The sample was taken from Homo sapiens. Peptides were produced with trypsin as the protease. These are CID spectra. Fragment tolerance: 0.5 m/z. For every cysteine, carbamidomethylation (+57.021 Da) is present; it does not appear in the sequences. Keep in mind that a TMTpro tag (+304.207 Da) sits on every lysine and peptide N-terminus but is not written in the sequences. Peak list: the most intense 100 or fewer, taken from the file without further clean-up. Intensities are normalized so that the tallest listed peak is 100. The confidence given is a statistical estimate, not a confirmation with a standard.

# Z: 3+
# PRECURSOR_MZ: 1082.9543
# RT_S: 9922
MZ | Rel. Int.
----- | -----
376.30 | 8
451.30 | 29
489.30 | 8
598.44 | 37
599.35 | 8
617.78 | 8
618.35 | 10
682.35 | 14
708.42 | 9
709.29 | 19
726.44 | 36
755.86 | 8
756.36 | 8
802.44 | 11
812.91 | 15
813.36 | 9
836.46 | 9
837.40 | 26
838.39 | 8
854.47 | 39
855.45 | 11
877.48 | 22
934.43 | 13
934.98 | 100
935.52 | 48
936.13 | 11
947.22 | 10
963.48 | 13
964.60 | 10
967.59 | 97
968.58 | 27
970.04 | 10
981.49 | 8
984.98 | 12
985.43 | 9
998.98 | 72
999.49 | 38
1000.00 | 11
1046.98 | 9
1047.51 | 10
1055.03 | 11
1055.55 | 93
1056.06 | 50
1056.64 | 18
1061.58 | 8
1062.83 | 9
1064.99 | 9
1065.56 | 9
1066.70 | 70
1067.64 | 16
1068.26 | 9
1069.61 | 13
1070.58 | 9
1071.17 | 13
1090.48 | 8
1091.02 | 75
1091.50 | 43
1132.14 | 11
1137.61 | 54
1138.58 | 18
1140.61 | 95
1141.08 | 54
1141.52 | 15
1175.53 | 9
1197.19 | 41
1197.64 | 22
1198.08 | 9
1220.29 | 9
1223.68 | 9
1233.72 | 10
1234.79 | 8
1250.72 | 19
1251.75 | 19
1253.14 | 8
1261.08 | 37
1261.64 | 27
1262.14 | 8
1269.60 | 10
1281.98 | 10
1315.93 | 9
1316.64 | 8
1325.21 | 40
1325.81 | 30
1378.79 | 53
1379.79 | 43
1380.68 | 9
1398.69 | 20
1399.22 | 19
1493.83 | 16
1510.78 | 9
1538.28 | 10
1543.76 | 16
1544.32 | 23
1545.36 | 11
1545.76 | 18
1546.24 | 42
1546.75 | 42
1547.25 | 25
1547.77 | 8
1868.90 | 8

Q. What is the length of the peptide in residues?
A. Its length is 21 residues.

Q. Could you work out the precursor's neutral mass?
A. 3245.841 Da, i.e. (m/z − 1.00728) × 3.

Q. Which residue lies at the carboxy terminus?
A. The residue is lysine (K).

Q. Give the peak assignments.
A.
934.98 b11(2+)
967.59 y5
1140.61 b16(2+)
1055.55 b14(2+)
1091.02 b15(2+)
998.98 b13(2+)
1066.70 y6
1137.61 y7
1378.79 y10
1197.19 b17(2+)
1325.21 b19(2+)
854.47 y4
1261.08 b18(2+)
598.44 y2
726.44 y3
451.30 y1
968.58 y5 13C
877.48 b10(2+) or y18(3+)
1398.69 b20(2+)
1250.72 y8
1138.58 y7 13C
1493.83 y11
1067.64 y6 13C
812.91 b9(2+)
682.35 b7(2+)
963.48 b12(2+)
802.44 b5
855.45 y4 13C
618.35 b3
1233.72 y8-17
1510.78 b8
836.46 y4-18
708.42 y3-18
1223.68 y16(2+)
599.35 y2 13C
376.30 b1
1868.90 b11
756.36 b8(2+)
489.30 b2
1234.79 b6
1253.14 b18-17(2+)

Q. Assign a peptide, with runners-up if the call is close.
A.
  AIEALKEFNEDGALAVLQQFK (very strong, 99%)

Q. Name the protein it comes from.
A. Heterogeneous nuclear ribonucleoprotein Q (SYNCRIP, O60506), residues 61 to 81.

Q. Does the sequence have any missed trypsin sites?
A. 1 (after K6).